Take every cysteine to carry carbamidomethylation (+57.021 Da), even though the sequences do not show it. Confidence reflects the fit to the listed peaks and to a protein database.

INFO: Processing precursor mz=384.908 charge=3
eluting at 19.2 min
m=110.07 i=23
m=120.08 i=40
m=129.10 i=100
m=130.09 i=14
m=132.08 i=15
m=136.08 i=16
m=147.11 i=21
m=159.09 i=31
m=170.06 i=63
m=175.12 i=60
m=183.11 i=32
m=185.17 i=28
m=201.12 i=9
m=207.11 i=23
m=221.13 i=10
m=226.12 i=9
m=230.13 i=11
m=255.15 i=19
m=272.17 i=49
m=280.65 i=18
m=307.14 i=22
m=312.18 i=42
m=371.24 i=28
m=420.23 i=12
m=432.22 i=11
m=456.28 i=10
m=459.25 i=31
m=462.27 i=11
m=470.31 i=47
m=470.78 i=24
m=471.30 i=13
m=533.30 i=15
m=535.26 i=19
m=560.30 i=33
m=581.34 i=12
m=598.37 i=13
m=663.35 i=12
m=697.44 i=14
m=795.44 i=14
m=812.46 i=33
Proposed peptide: VIKDVQVVPR
Assignment confidence: very high, 99%
Lower-ranked matches: -
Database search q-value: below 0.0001
Fragment annotation: y1 175.12 | a2 185.17 | y2-17 255.15 | y2 272.17 | y3 371.24 | b4 456.28 | y8-17(2+) 462.27 | y4 470.31 | y8(2+) 470.78 | y5-17 581.34 | y5 598.37 | y6 697.44 | y7-17 795.44 | y7 812.46

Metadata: The sample was obtained from Arabidopsis thaliana. Sample conditions: material: whole seedlings; time: 11 days old. Protease for the digest: trypsin. The mass spectrometer used was Orbitrap Fusion Lumos, with HCD as the fragmentation method.